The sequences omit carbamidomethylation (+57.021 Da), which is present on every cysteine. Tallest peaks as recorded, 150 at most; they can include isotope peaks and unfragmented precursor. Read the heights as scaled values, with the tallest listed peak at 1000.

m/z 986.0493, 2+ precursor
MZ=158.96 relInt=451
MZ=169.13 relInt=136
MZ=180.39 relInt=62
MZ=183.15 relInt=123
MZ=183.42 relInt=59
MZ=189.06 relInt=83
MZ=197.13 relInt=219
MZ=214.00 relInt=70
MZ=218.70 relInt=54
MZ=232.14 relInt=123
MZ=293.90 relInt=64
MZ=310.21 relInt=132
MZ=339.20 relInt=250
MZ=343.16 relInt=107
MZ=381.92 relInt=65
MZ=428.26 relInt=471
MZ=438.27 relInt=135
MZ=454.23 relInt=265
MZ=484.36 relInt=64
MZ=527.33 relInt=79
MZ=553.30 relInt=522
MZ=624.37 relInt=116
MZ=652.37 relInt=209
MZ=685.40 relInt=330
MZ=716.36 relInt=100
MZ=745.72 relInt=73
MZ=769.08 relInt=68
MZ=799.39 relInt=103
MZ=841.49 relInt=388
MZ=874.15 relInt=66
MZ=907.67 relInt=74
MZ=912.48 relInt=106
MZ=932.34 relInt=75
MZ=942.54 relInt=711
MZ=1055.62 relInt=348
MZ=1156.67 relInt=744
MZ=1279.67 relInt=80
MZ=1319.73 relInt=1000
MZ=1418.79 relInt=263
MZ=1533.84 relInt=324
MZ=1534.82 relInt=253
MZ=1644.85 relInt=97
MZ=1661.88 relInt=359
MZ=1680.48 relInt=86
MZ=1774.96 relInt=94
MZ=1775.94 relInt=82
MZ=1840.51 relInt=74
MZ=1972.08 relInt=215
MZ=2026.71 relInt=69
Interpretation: VPIQDVYTITGVGTVPVGR
Confidence in the match: high, 99%
Mods: none
Elemental formula: C89H147N23O27
Calculated monoisotopic mass: 1970.0837 Da
Mass error: +0.2 ppm
Explained intensity: 72%
Bond coverage: 13 of 18
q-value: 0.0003
From protein: Elongation factor 1-alpha (ef1a, A0A060HQ54)
Organism: Nitrososphaera viennensis
Neutral mass: 1970.084 Da
Peak annotations: {"169.13": "a2", "197.13": "b2", "232.14": "y2", "310.21": "b3", "339.20": "int(PIQ)", "343.16": "int(QDV)", "428.26": "y4", "438.27": "b4", "454.23": "int(PIQD)", "527.33": "y5", "553.30": "b5", "624.37": "a6", "652.37": "b6", "685.40": "y7", "716.36": "int(PIQDVY)", "841.49": "y9", "942.54": "y10", "1055.62": "y11", "1156.67": "y12", "1319.73": "y13", "1418.79": "y14", "1644.85": "y16-NH3", "1661.88": "y16", "1774.96": "y17"}

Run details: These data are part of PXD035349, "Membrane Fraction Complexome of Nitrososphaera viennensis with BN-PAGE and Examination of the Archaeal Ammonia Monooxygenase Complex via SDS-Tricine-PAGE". The biological source of the sample is Nitrososphaera viennensis EN76. The sample: strain: EN76; material: membrane fraction; medium: freshwater medium with ammonium chloride and pyruvate; setting: continuous bioreactor culture; extract: n-dodecyl-beta-D-maltoside solubilised membrane proteins, gel bands. Digestion was done with trypsin. Instrument = Q Exactive HF. Where isotope peaks gave a fragment's charge, it was converted to its singly charged m/z.